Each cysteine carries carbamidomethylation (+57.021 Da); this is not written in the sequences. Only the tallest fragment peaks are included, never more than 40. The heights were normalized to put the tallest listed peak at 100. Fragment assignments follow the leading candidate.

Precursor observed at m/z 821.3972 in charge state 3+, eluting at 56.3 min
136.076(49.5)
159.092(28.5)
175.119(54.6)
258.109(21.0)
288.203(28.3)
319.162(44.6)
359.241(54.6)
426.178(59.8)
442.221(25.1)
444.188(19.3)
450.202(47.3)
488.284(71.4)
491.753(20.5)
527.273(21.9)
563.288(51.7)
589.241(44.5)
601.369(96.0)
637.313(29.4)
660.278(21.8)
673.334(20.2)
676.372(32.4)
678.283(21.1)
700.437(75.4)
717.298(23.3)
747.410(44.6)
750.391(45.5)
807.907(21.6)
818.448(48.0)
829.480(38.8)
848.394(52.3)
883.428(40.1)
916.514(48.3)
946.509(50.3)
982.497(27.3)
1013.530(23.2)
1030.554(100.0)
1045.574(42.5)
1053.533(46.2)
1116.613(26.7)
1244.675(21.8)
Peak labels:
- y1, 175.119
- y2, 288.203
- y3, 359.241
- y4, 488.284
- y5, 601.369
- y6, 700.437
- y7, 829.480
- y8, 916.514
- y9, 1030.554
- y14++, 750.391
- y15++, 807.907
- b2, 258.109
- b3, 444.188
- b5, 678.283
- b7, 848.394
- y9-NH3, 1013.530
- b3-H2O, 426.178
- b4-H2O, 589.241
- b5-H2O, 660.278
- b6-H2O, 717.298
- immonium Y, 136.076
- immonium W, 159.092
Shortlist:
- EQWYAGIN[+0.9840]PSDGINSEVLEAIR	probable, 90%
- EQWYAGINPSDGINSEVLEAIR via the M+1 peak	outside chance, 5%
The extra dalton could be deamidation or an isotope peak.
Modified residues: deamidation on N8
Molecular formula: C108H164N28O38
Monoisotopic mass: 2461.1761 Da
Intensity explained: 61%
Bond coverage: 14 of 21
Precursor neutral mass: 2461.170 Da
Residues whose order the peaks leave open: E1-Q2, Y4-A5, G6-I7, P9-I13

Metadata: Species sampled: Homo sapiens. The protein sample was treated with trypsin for digestion. For these spectra the fragmentation method was HCD.